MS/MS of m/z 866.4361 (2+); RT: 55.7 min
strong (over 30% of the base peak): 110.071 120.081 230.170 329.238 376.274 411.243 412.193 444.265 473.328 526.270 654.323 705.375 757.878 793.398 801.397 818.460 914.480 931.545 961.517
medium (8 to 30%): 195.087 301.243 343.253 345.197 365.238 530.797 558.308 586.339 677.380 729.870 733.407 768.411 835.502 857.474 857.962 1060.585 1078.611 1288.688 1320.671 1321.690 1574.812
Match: [TMT6plex]-DVAAFLDVMEHGAQ (99%)
Modifications: a TMT 6/10/11-plex tag on the N-terminus; Chemical formula: C73[13C]4H119N18[15N]O24S; Theoretical neutral mass: 1730.8501 Da; Cleavages seen: 9 of 13; Residues the ladder does not order: L6-D7, M9-E10, H11-G12
Peaks accounted for:
mz,ion
110.071,imm. H
120.081,imm. F
230.170,intact tag
345.197,b1
412.193,y4
444.265,b2
586.339,b4
733.407,b5
757.878,b12(2+)
793.398,b13(2+)
961.517,b7
1060.585,b8
1320.671,b10

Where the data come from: The sample is from Oceanidesulfovibrio marinus. Experimental condition: run type: fraction series; strain: CS1; material: cells. The digestion used trypsin. The peptide ions were fragmented by HCD; the mass spectrometer was Q Exactive Plus.